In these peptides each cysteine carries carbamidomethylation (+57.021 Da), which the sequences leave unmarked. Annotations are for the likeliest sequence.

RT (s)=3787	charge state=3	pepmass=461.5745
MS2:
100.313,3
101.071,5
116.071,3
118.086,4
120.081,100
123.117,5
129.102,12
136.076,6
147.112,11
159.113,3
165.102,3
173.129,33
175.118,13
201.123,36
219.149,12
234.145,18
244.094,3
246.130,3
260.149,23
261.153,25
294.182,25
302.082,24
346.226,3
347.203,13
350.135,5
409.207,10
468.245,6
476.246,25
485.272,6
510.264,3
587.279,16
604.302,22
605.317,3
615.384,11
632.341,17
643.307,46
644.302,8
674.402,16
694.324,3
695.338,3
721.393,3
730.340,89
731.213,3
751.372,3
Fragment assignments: 175.118 = y1+; 347.203 = y3+; 476.246 = y4+; 604.302 = y5+; 751.372 = y6+; 485.272 = b4+; 632.341 = b5+; 165.102 = y3-H2O++; 587.279 = y5-NH3+; 468.245 = b4-NH3+; 101.071 = Imm-Q; 120.081 = Imm-F
Likeliest peptide: KLDQFFQETAR
Confidence in the match: 99%
Molecular formula: C62H95N17O19
Mass error: +1.9 ppm
Bond coverage: 6 of 10
Protein match: Phosphosulfolactate synthase (BSQ49_02940, A0A3S6QSH7)
Protein positions: 92-102
Precursor neutral mass: 1381.702 Da

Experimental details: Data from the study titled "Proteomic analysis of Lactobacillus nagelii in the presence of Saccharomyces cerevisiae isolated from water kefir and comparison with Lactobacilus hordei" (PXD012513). Sample details: organism: Liquorilactobacillus hordei; strain: TMW 1.1822; material: whole culture cells; treatment: none (single culture); time: 10 hour; medium: water kefir medium. Digestion protease: trypsin. How were the spectra acquired? On Q Exactive HF, using HCD.